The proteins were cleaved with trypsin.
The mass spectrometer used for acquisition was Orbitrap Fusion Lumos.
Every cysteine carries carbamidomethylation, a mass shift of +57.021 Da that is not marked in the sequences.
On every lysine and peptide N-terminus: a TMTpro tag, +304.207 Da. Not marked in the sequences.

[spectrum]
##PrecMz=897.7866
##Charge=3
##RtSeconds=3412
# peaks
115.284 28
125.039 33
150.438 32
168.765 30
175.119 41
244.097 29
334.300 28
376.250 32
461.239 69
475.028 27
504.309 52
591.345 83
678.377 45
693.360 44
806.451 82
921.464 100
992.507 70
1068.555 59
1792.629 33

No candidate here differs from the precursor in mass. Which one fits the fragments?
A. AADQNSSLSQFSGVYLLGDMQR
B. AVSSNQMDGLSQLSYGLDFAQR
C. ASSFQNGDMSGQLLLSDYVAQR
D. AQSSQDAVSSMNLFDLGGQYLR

Selected: D, AQSSQDAVSSMNLFDLGGQYLR.

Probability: 99%
Ion assignments:
- y1, 175.12
- b1, 376.25
- y8(2+), 461.24
- b2, 504.31
- b3, 591.35
- b4, 678.38
- y6, 693.36
- y7, 806.45
- b6, 921.46
- b7, 992.51
- y9, 1068.56